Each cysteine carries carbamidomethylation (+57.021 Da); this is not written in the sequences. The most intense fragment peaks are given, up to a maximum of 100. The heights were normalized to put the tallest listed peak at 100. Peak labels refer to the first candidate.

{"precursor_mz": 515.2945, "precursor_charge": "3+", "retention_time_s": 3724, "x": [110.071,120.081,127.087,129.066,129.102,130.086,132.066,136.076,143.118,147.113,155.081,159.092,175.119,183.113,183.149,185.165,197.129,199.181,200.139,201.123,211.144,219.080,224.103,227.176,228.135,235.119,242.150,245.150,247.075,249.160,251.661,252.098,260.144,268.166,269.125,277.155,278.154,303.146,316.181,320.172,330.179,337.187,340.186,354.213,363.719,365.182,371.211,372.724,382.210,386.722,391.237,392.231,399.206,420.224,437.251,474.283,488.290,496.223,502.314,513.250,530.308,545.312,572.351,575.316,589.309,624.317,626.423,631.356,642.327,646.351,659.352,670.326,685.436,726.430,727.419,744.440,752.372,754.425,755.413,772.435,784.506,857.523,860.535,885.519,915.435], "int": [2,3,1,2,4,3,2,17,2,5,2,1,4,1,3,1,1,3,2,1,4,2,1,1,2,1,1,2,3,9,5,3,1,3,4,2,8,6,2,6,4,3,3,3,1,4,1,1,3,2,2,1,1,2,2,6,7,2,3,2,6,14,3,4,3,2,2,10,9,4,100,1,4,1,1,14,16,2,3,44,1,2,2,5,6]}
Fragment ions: 147.113 [y1], 278.154 [y2], 391.237 [y3], 488.290 [y4], 545.312 [y5], 320.172 [b2], 530.308 [b4], 659.352 [b5], 330.179 [b5 2+], 772.435 [b6], 386.722 [b6 2+], 885.519 [b7], 129.102 [y1-H2O], 130.086 [y1-NH3], 260.144 [y2-H2O], 303.146 [b2-NH3], 642.327 [b5-NH3], 754.425 [b6-H2O], 755.413 [b6-NH3], 502.314 [a4], 631.356 [a5], 744.440 [a6], 857.523 [a7], 127.087 [int. GP-CO], 155.081 [int. GP], 183.149 [int. PL-CO], 199.181 [int. II-CO], 200.139 [int. IN-CO], 211.144 [int. PL], 227.176 [int. II], 228.135 [int. IN], 268.166 [int. GPL], 269.125 [int. NGP], 340.186 [int. PLE], 382.210 [int. INGP], 399.206 [int. GPLM], 136.076 [imm. Y]
Candidates, best first:
#1 YRPLEIINGPLMK 99%
Modifications: none; Molecular formula: C71H118N18O18S; Theoretical neutral mass: 1542.8592 Da; Precursor error: +1.6 ppm; Bonds covered: 10 of 12; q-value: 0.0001; From protein: Methionine synthase (metH, A0A857DLU9); Residues the ladder does not order: Y1-R2, P3-L4

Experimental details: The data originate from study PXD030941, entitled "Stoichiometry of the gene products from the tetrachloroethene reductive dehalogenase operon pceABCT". The sample analysed here came from Dehalobacter restrictus. The protein sample was treated with trypsin for digestion. Measured on Orbitrap Exploris 480 (HCD).